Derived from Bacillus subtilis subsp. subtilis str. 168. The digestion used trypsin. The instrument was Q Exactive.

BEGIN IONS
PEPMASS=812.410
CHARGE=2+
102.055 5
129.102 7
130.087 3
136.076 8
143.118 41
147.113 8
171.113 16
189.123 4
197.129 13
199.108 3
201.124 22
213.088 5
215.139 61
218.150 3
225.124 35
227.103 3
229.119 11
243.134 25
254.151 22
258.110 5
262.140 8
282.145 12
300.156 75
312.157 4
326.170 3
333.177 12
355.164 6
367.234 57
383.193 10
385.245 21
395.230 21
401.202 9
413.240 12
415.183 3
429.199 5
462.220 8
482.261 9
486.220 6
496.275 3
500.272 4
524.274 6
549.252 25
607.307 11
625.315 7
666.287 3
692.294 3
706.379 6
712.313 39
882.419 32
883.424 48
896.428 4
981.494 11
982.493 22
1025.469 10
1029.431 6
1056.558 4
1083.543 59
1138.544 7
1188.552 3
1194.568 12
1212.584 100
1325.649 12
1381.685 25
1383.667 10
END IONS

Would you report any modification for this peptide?
None.

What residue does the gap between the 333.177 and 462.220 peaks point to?
A residue mass of 129.043, that of glutamate (E), matches the observed gap of 129.043.

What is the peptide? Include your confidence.
ELGIETVAVYSEADK (99%)

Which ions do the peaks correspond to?
  102.06 a1
  129.10 y1-H2O
  130.09 y1-NH3
  136.08 Y immonium
  143.12 int(LG-CO)
  147.11 y1
  171.11 int(LG)
  201.12 int(TV)
  215.14 a2
  225.12 b2-H2O
  243.13 b2
  262.14 y2
  282.15 b3-H2O
  300.16 b3
  333.18 y3
  385.25 a4
  395.23 b4-H2O
  401.20 int(GIET)
  413.24 b4
  462.22 y4
  524.27 b5-H2O
  549.25 y5
  625.32 b6-H2O
  712.31 y6
  882.42 y8
  981.49 y9
  1381.69 y13

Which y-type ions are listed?
y1, y2, y3, y4, y5, y6, y8, y9 and y13.

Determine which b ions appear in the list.
b2, b3 and b4.

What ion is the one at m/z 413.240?
m/z 413.240 corresponds to b4, i.e. the first 4 residues (ELGI), charge 1+.

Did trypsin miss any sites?
Count: 0.